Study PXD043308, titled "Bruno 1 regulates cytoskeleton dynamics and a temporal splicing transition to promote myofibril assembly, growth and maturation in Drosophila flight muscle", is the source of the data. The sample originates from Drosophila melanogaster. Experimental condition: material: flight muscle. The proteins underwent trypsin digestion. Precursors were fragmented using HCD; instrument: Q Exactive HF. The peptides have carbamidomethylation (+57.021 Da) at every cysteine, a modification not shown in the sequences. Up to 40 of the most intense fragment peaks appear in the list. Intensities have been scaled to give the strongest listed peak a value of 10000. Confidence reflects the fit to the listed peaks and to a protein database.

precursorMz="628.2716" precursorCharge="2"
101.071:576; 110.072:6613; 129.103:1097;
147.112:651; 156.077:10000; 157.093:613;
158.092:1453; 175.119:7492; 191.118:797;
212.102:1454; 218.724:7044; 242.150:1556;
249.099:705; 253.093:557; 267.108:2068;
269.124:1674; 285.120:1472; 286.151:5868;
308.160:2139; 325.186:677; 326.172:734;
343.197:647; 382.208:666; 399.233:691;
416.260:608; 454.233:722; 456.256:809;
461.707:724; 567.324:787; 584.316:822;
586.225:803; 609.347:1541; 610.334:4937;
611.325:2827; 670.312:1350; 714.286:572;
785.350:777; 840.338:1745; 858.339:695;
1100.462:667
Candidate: AFDHDGAGSIEH, almost certain
Elemental formula: C53H74N16O20 | Theoretical neutral mass: 1254.5265 Da | Mass error: +1.7 ppm | Share of listed intensity explained: 36% | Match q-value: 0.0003 | Precursor neutral mass: 1254.529 Da | Cleavage: one end was not made by the enzyme | Residues the ladder does not order: A1-D3, G6-A7, G8-S9
Annotated peaks: 110.072: imm H, 156.077: y1, 191.118: a2, 267.108: y2-H2O, 285.120: y2, 461.707: y9^2, 586.225: b5, 670.312: y7, 714.286: b7, 785.350: y8, 840.338: b9-H2O, 858.339: b9, 1100.462: b11